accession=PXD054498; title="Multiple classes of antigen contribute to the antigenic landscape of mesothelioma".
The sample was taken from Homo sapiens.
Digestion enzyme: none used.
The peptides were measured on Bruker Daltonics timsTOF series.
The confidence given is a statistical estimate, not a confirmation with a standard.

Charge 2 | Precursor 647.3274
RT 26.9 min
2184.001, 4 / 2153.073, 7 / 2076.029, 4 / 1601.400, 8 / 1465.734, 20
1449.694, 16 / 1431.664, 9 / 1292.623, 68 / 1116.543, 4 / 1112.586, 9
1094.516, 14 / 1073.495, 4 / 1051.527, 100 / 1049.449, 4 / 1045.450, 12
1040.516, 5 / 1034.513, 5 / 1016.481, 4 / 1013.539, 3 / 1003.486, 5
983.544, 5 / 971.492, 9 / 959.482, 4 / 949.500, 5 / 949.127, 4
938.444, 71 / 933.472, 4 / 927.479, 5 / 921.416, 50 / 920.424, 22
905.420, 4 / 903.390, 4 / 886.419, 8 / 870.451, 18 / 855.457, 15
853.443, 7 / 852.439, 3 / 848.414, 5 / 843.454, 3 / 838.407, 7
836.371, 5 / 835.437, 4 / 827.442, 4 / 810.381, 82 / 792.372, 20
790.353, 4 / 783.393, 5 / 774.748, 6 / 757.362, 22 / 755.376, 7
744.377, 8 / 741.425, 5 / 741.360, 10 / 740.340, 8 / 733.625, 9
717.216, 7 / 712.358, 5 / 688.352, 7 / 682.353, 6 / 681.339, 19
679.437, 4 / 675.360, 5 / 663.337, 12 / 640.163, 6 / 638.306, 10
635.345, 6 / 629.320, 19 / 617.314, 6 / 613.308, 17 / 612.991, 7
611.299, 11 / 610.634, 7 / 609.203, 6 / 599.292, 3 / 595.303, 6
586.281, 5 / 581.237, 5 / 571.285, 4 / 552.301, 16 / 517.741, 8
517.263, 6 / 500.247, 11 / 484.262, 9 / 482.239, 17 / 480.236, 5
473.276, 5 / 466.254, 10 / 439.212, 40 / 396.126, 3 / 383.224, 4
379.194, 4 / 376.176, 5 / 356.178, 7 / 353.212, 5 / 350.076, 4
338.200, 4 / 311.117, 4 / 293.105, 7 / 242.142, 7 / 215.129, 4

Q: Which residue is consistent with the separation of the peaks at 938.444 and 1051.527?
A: Measured gap 113.083 versus residue mass 113.084: a match to leucine or isoleucine (L/I).

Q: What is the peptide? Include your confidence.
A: EILQEEIKEY
Estimated probability: 99%

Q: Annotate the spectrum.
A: 311.117 y2 +EY | 439.212 y3 +K | 552.301 y4 +I | 681.339 y5 +E | 810.381 y6 +E | 938.444 y7 +Q | 1051.527 y8 +L | 484.262 b4 | 613.308 b5 +E | 855.457 b7 +EI | 983.544 b8 +K | 1112.586 b9 +E | 293.105 y2-H2O | 663.337 y5-H2O | 792.372 y6-H2O | 920.424 y7-H2O | 921.416 y7-NH3 | 1034.513 y8-NH3 | 517.263 y8-H2O^2 | 517.741 y8-NH3^2 | 338.200 b3-H2O | 466.254 b4-H2O | 595.303 b5-H2O | 838.407 b7-NH3 | 827.442 a7 | 638.306 prec-H2O^2 | 682.353 y5 13C

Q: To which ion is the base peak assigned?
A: Ion y8 is the peak at m/z 1051.527: the last 8 residues (LQEEIKEY), charge 1+.